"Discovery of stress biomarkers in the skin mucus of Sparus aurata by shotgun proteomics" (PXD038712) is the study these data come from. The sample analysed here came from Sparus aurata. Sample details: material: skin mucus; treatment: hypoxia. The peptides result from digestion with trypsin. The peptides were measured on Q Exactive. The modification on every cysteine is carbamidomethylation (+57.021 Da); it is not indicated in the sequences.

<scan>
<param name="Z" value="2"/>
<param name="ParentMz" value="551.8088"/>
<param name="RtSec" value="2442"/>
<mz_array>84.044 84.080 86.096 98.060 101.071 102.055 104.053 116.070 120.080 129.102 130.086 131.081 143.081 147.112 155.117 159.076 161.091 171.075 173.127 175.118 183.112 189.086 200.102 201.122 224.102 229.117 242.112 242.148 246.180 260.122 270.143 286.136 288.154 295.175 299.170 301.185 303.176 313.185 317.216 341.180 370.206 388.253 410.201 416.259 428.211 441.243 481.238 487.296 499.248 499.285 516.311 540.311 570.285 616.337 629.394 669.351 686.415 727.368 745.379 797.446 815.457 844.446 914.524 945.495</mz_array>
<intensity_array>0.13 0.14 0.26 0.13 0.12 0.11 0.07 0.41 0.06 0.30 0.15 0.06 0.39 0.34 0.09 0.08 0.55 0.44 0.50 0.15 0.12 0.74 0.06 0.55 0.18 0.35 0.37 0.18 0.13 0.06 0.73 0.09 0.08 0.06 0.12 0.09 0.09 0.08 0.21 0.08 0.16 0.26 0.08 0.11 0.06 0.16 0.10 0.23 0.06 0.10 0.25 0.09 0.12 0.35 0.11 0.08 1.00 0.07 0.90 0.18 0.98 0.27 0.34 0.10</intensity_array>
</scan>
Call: STVEGIQAAVK, very high, 99%
Mods: none | Precursor mass error: +0.1 ppm | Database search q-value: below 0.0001 | Precursor neutral mass: 1101.603 Da
Annotation: 147.11 = y1 | 246.18 = y2 | 317.22 = y3 | 388.25 = y4 | 516.31 = y5 | 629.39 = y6 | 686.42 = y7 | 815.46 = y8 | 914.52 = y9 | 189.09 = b2 | 288.15 = b3 | 129.10 = y1-H2O | 130.09 = y1-NH3 | 499.29 = y5-NH3 | 797.45 = y8-H2O | 171.08 = b2-H2O | 270.14 = b3-H2O | 161.09 = a2 | 143.08 = int(AA) | 173.13 = int(TV-CO) | 183.11 = int(TV-H2O) | 200.10 = int(QA) | 201.12 = int(TV) | 229.12 = int(VE) | 242.15 = int(IQ) | 286.14 = int(VEG) | 299.17 = int(GIQ) | 313.19 = int(IQA) | 370.21 = int(GIQA) | 428.21 = int(EGIQ) | 84.04 = E-H2O immonium | 84.08 = K-NH3 immonium | 86.10 = L/I immonium | 101.07 = Q immonium | 102.06 = E immonium